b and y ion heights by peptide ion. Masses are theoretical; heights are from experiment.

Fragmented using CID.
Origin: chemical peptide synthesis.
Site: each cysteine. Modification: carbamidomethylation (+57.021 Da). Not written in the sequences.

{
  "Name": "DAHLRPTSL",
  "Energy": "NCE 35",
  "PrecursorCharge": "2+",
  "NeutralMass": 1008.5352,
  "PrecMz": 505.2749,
  "mz_values": [187.071,219.111,219.134,287.171,297.161,320.182,324.130,345.688,396.212,412.243,417.234,437.214,439.728,447.761,573.336,593.315,686.420,690.368,791.416,823.478,878.448,894.516],
  "intensity_values": [5,23,23,3,2,6,175,4,52,999,169,69,166,261,227,171,324,5,18,24,12,1],
  "annotation": ["b2+","b4++","y2+","y5++","b5++","y3+","b3+","b6++","b7++","y7++","y4+","b4+","b8++","y8++","y5+","b5+","y6+","b6+","b7+","y7+","b8+","y8+"]
}

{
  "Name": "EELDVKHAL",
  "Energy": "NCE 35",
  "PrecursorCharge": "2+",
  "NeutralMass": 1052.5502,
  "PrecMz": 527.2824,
  "mz_values": [203.139,259.092,284.184,340.198,341.698,372.177,398.240,426.217,461.735,462.761,468.293,487.203,567.361,586.272,682.388,714.367,795.472,851.426,922.463,924.515],
  "intensity_values": [120,150,40,158,70,31,364,75,999,314,366,84,376,79,267,19,308,34,47,9],
  "annotation": ["y2+","b2+","y5++","y3+","y6++","b3+","y7++","b7++","b8++","y8++","y4+","b4+","y5+","b5+","y6+","b6+","y7+","b7+","b8+","y8+"]
}

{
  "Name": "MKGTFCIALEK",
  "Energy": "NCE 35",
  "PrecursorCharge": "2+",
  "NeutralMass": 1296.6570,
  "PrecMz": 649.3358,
  "mz_values": [260.143,276.155,283.144,287.184,317.164,363.159,367.199,389.239,418.212,455.220,460.277,565.280,573.361,576.283,583.816,725.311,733.391,838.395,880.460,909.432,981.507,1022.516,1038.529,1151.559,1166.624],
  "intensity_values": [21,235,646,7,5,2,8,125,5,127,22,15,23,257,51,11,5,15,7,330,6,999,68,276,7],
  "annotation": ["b2+","y2+","b5++","y5++","b3+","b6++","y6++","y3+","b4+","b8++","y4+","b5+","y5+","b10++","y10++","b6+","y6+","b7+","y7+","b8+","y8+","b9+","y9+","b10+","y10+"]
}

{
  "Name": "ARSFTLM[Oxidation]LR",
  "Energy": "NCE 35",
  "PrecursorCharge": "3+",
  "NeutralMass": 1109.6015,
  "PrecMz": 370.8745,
  "mz_values": [144.605,158.092,175.119,218.123,228.146,231.627,274.665,282.150,288.203,315.178,325.189,338.692,398.723,412.210,435.238,442.239,462.246,468.752,520.289,548.323,563.294,649.370,676.378,823.413],
  "intensity_values": [1,4,53,124,8,5,226,180,381,3,349,410,42,184,999,17,75,38,10,269,168,18,29,2],
  "annotation": ["y2++","b3++","y1+","y3++","b2+","b4++","y4++","b5++","y2+","b3+","y5++","b6++","y6++","b7++","y3+","y7++","b4+","b8++","y8++","y4+","b5+","y5+","b6+","b7+"]
}

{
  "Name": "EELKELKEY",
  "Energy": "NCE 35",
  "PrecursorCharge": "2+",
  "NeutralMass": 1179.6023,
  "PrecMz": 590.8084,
  "mz_values": [182.081,259.092,311.124,315.161,341.176,372.177,405.224,435.750,439.219,461.766,500.271,526.287,552.303,629.314,681.345,742.398,809.440,870.493,922.524,999.536,1051.567],
  "intensity_values": [107,143,138,10,1,71,101,48,292,805,999,240,376,160,425,358,290,447,371,102,7],
  "annotation": ["y1+","b2+","y2+","b5++","y5++","b3+","y6++","b7++","y3+","y7++","b4+","y8++","y4+","b5+","y5+","b6+","y6+","b7+","y7+","b8+","y8+"]
}